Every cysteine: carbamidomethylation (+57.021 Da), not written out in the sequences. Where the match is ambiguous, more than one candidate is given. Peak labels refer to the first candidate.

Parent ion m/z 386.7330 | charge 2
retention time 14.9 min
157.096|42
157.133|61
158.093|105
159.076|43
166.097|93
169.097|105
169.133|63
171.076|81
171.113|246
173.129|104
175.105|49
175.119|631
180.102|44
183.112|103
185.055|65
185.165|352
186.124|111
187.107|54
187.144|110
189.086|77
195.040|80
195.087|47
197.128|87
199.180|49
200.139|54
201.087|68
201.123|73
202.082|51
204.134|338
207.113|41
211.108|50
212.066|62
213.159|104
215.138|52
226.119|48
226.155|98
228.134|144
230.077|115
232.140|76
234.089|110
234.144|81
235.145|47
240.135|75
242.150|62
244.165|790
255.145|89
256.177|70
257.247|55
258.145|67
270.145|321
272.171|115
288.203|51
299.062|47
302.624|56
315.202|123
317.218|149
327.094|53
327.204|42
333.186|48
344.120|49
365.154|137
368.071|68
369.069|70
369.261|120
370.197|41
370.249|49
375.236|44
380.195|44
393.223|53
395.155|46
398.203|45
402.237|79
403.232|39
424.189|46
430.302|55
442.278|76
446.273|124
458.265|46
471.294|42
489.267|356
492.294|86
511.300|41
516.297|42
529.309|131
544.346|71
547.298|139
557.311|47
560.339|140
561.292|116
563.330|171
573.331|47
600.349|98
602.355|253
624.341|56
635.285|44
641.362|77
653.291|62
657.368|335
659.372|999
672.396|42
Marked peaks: 244.165 = y2+ +PK; 315.202 = y3+ +A; 402.237 = y4+ +S; 489.267 = y5+ +S; 602.355 = y6+ +L; 659.372 = y7+ +G; 171.113 = b2+ +LG; 458.265 = b5+ +LSS; 226.155 = y2-H2O+; 641.362 = y7-H2O+; 240.135 = int GLS-H2O; 258.145 = int GLS
Assignment: LGLSSAPK
Confidence: firm
Modified residues: none
Share of listed intensity explained: 29%
Cleavages seen: 6 of 7
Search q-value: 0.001
Stretches of unproven order: P7-K8

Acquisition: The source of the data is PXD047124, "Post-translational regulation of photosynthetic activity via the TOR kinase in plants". The biological material was derived from Nicotiana benthamiana. Sample conditions: material: leaf; treatment: biotin labelling; time: 2 h; extract: streptavidin enrichment of biotinylated proteins. The proteins were cleaved with trypsin. Acquisition details: instrument Q Exactive, fragmentation HCD.